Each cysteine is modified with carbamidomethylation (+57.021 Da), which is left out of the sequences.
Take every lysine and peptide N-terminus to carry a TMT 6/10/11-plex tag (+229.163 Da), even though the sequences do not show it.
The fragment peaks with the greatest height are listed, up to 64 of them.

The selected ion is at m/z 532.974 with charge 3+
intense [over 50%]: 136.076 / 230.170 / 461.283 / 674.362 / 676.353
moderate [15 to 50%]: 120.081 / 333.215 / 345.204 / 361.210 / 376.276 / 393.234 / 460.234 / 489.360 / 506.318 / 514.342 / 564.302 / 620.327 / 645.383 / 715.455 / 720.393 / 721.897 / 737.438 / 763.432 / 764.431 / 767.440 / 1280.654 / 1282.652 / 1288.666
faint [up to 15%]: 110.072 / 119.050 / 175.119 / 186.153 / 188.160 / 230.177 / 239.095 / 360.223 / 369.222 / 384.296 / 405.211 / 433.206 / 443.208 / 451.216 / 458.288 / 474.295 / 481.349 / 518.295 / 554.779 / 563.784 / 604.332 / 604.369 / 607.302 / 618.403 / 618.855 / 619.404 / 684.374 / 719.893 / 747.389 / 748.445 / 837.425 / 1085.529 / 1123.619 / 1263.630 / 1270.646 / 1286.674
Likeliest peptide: MISDAIPELK with a sodium ion in place of a proton (+21.982 Da) (unlocalised) - fairly confident
Protein match: Malate dehydrogenase, mitochondrial (MDH2, P40926) | Protein positions: 315-324 | Neutral mass: 1595.900 Da
Peak assignments: y1 +K (376.28), y2 +L (489.36), y4 +PE(+21.98) (737.44), y4^2 (369.22), y6^2 +AI (461.28), y8 +SD (1123.62), y9^2 +I (618.86), b1 +M (361.21), b2 +I (474.30), b4 +SD (676.35), b5 +A (747.39), a1 (333.22), int. AIPE(+21.98) (433.21), cleaved tag (230.17)

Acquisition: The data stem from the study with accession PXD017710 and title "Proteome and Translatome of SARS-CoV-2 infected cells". The sample derives from Homo sapiens. Sample conditions: run type: fraction series; material: cells; fraction: 5. Enzymatic digestion was performed using trypsin. The peptide ions were fragmented by HCD; the mass spectrometer was Q Exactive HF.